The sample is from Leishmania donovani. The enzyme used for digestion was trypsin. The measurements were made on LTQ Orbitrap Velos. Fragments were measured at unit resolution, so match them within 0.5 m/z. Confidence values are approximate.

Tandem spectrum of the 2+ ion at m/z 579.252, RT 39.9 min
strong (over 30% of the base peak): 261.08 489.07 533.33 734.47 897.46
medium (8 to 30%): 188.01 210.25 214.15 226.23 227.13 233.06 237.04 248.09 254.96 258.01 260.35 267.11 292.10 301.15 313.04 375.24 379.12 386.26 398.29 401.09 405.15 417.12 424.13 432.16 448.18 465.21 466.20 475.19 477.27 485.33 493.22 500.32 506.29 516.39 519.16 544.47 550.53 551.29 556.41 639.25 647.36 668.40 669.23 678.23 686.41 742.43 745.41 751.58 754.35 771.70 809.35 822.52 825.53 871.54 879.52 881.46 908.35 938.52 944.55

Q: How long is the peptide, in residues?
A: Residue count: 11.

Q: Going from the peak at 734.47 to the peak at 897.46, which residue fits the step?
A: The spacing of 162.99 matches tyrosine (Y), whose residue mass is 163.06.

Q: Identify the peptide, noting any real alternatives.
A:
1. MEYSASGAEGR: secure

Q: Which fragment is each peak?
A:
ion	m/z
y2-H2O	214.15
a2	233.06
b2	261.08
b3	424.13
y4	432.16
y5	489.07
b4-H2O	493.22
y7	647.36
b6	669.23
y8	734.47
y9	897.46
b9-H2O	908.35

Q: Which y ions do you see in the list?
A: y4, y5, y7, y8 and y9.

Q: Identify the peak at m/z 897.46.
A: The signal at m/z 897.46 is annotated y9: the last 9 residues (YSASGAEGR), charge 1+.

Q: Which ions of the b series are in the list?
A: b2, b3 and b6.